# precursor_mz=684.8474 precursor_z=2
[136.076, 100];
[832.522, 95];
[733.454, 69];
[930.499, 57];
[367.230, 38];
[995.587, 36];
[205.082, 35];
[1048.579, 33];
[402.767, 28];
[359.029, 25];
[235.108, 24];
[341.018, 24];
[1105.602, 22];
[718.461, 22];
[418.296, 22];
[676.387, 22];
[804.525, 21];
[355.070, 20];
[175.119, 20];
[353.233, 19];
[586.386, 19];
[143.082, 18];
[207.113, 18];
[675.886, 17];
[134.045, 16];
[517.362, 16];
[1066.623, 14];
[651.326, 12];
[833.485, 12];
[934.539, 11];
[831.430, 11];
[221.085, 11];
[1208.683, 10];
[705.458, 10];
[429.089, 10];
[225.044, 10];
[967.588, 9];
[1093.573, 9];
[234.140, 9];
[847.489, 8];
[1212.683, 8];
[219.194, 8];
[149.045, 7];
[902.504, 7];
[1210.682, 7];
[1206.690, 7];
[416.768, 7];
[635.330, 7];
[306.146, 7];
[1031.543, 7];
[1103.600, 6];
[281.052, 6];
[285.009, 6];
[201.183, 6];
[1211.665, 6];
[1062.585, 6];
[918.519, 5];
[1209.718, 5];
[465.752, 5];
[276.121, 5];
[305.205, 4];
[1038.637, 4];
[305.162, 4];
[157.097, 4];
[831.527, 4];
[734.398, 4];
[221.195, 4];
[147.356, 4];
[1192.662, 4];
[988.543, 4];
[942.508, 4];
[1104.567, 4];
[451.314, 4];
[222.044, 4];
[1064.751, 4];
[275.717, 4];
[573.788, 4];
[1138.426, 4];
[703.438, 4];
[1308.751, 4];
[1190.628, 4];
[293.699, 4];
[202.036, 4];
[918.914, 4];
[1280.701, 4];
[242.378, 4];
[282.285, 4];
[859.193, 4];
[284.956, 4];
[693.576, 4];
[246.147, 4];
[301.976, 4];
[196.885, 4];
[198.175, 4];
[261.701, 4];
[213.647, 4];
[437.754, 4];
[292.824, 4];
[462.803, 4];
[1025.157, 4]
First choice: [iTRAQ8plex]-LVS[Phospho]FVYAAD, 99%
Mods: an iTRAQ 8-plex tag on the N-terminus and phosphorylation on S3
Calculated monoisotopic mass: 1367.6681 Da
Precursor error: +8.9 ppm
Share of listed intensity explained: 41%
Bond coverage: 7 of 8
Measured neutral mass: 1367.680 Da
Interpreted peaks:
| m/z | ion |
|---|---|
| 134.045 | y1 |
| 136.076 | immonium Y |
| 205.082 | y2 |
| 276.121 | y3 |
| 306.146 | YAA internal |
| 418.296 | b1 |
| 517.362 | b2 |
| 586.386 | b3-H3PO4 |
| 733.454 | b4-H3PO4 |
| 831.430 | b4 |
| 832.522 | b5-H3PO4 |
| 902.504 | a5 |
| 930.499 | b5 |
| 995.587 | b6-H3PO4 |
| 1066.623 | b7-H3PO4 |
| 1093.573 | b6 |

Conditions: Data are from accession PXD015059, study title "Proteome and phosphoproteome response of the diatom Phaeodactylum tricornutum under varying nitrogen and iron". The origin of the sample is Phaeodactylum tricornutum. Experimental condition: material: cells; fraction: fraction 1. The instrument used was LTQ Orbitrap Velos.